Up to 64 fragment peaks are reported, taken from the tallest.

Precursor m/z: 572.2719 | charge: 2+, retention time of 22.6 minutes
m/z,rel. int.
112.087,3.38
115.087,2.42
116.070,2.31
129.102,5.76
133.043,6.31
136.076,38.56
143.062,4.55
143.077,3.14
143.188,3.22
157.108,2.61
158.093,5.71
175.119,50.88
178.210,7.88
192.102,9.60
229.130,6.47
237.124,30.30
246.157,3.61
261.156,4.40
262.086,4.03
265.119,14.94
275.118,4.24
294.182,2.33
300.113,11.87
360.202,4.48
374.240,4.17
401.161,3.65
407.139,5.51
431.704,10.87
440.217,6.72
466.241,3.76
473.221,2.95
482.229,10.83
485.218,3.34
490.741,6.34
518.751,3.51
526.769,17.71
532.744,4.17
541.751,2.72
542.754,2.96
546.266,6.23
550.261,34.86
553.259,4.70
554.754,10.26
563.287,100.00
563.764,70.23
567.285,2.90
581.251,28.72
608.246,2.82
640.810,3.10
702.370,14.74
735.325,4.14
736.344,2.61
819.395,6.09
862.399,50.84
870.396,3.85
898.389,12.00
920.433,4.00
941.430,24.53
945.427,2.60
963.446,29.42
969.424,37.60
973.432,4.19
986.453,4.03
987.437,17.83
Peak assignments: p-NH3++ (563.764), y1 (175.119), y7-NH3 (862.399), immonium Y (136.076), b8 (969.424), a2 (237.124), y8-NH3 (963.446), b4 (581.251), a8 (941.430), b2 (265.119), y6-NH3 (702.370), b7 (898.389), y7-NH3++ (431.704), y8-NH3++ (482.229), y7++ (440.217), y2-NH3 (229.130), y8++ (490.741), immonium C(cam) (133.043), y5-NH3 (546.266), y1-NH3 (158.093), b3-H2O (407.139), a4 (553.259), y6++ (360.202), b6 (735.325), int TC[Carbamidomethyl] (262.086), a7 (870.396), y4 (466.241), y2 (246.157), immonium R-NH3 (112.087), b8++ (485.218), y1-H2O (157.108)
Proposed peptide: YTC[Carbamidomethyl]RPGYAR
Posterior probability: 0.99
Modified residues: carbamidomethylation on C3
Molecular formula: C49H74N16O14S
Matched intensity: 63%
Backbone bonds with an ion: 8 of 8
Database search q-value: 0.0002
Precursor neutral mass: 1142.529 Da
Residues the ladder does not order: none

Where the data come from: Species of origin: Macaca mulatta. High Select depletion of abundant plasma proteins, detergent-cocktail extraction, precipitation and on-pellet trypsin digestion (SEPOD); nano-LC on 65 cm CSH C18 column, 180 min gradient, Orbitrap Fusion Lumos DDA, 240k MS1, HCD MS2 in Orbitrap. Conditions of this sample: material: depleted plasma; health: cortical injury of primary motor cortex; time: 14 days after injury (before second infusion). Peptides were produced with trypsin as the protease. Acquisition: HCD on Orbitrap Fusion Lumos.